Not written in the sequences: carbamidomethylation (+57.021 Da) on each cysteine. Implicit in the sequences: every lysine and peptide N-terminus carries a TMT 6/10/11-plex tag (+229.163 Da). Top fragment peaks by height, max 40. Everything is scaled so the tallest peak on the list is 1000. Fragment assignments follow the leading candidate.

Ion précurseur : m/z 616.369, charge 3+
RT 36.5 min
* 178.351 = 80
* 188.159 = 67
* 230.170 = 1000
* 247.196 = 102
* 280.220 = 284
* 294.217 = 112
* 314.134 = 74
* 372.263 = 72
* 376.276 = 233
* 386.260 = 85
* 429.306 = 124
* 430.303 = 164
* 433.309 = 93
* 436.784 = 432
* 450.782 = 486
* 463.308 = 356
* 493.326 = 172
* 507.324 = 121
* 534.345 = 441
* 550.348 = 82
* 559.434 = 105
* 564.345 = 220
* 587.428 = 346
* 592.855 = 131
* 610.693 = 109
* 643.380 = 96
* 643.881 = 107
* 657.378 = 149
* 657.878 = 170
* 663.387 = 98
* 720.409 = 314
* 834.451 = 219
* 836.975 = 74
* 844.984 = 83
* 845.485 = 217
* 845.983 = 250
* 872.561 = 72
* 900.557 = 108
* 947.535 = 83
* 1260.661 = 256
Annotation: 376.276 y1 +K, 463.308 y2 +S, 534.345 y3 +A, 663.387 y4 +E, 720.409 y5 +G, 834.451 y6 +N, 947.535 y7 +L, 1260.661 y10 +PSE, 587.428 b1 +K, 294.217 b1²⁺, 386.260 b3²⁺ +PS, 900.557 b4 +E, 450.782 b4²⁺, 507.324 b5²⁺ +L, 564.345 b6²⁺ +N, 592.855 b7²⁺ +G, 657.378 b8²⁺ +E, 559.434 a1, 872.561 a4, 610.693 precursor-NH3³⁺, 314.134 int. PSE, 230.170 tag ion, 657.878 b8²⁺ M+1
Sequence: KPSELNGEASK [90%]
Theoretical neutral mass: 1846.0769 Da
Cleavages seen: 9 of 10
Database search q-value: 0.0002
Protein match: CD44 antigen (Cd44, P15379)
Taxon: Mus musculus
Order not shown by the fragments: P2-S3

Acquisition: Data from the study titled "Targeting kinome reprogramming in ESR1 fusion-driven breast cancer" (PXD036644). Species listed for the study: Homo sapiens and Mus musculus. Experimental condition: material: patient-derived xenograft tumor; clinical group: ER-positive breast cancer; fraction: 05. The digest was prepared with trypsin. MS2 spectra: HCD, acquired on LTQ Orbitrap.